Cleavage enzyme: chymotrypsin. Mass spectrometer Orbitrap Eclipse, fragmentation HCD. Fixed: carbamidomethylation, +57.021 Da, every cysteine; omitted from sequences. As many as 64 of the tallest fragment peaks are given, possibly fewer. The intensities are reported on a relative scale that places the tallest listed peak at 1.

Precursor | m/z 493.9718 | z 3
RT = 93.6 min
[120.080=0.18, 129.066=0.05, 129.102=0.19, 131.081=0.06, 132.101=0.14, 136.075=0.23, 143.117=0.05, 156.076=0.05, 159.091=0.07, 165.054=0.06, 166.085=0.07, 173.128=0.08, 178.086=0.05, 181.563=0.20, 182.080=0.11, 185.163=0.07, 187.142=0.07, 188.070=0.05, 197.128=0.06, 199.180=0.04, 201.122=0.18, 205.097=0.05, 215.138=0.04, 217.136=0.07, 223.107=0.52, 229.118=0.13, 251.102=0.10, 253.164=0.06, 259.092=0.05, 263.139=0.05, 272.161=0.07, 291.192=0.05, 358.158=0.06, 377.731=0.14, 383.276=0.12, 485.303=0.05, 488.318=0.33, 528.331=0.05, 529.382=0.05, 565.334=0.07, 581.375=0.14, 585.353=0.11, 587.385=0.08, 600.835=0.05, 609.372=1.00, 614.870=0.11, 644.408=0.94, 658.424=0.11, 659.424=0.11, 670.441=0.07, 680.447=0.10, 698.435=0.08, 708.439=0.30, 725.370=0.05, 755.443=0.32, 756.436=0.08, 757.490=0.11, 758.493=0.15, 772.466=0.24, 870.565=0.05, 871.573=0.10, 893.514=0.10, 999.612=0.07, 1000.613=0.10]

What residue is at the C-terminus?
Leucine or isoleucine (L/I)

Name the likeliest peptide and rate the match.
LRLPEVQGVSRIL (99%)

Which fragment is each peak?
y1 at 132.101, y4 at 488.318, y5 at 587.385, y6 at 644.408, y7 at 772.466, b3 at 383.276, b5 at 609.372, b6 at 708.439, b8 at 893.514, y7-NH3 at 755.443, y7-H2O^2 at 377.731, b2-NH3 at 253.164, a5 at 581.375, a6 at 680.447, EV-CO internal at 201.122, EV internal at 229.118
Another precursor seems to contribute: SYVEELVEIRKL (3+, m/z 493.28): b2 at 251.102, y4 at 529.382, y5 at 658.424, y6 at 757.490, y8 at 999.612